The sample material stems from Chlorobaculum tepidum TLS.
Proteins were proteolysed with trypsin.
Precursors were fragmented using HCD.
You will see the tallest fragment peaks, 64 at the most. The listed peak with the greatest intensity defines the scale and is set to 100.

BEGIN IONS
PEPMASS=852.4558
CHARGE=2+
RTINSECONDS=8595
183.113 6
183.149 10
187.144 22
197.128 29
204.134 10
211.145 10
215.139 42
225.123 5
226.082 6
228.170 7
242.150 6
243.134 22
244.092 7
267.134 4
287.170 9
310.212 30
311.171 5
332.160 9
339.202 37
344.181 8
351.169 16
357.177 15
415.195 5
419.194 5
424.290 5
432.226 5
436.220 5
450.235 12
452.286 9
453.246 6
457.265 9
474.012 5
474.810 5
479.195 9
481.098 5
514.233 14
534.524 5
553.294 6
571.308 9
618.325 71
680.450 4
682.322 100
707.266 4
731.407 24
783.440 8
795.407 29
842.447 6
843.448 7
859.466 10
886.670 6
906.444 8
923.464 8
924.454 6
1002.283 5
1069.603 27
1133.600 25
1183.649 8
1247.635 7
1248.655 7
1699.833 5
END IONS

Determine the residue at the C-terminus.
It is lysine (K).

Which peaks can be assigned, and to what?
204.134 (y2), 351.169 (y3), 514.233 (y4), 682.322 (y6), 795.407 (y7), 923.464 (y8), 1133.600 (y10), 1247.635 (y11), 215.139 (b2), 457.265 (b4), 571.308 (b5), 287.170 (y3-CH4SO), 450.235 (y4-CH4SO), 618.325 (y6-CH4SO), 731.407 (y7-CH4SO), 859.466 (y8-CH4SO), 906.444 (y8-NH3), 1069.603 (y10-CH4SO), 1183.649 (y11-CH4SO), 197.128 (b2-H2O), 310.212 (b3-H2O), 553.294 (b5-H2O), 187.144 (a2), 843.448 (p-H2O^2), 183.149 (int(PL-CO)), 211.145 (int(PL)), 225.123 (int(LE-H2O)), 226.082 (int(EN-H2O)), 242.150 (int(LQ)), 243.134 (int(LE)), 244.092 (int(EN)), 332.160 (int(PAY)), 339.202 (int(PLQ)), 344.181 (int(TLE)), 357.177 (int(LEN)), 452.286 (int(PLQL)), 453.246 (int(NPLQ)), 479.195 (int(PAYM[Oxidation]))

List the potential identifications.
{"LTLENPLQLPAYM[Oxidation]GK": 0.99}

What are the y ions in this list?
y2, y3, y4, y6, y7, y8, y10 and y11.

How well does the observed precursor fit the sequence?
The mass error is +0.4 ppm, as the calculated m/z is 852.4555.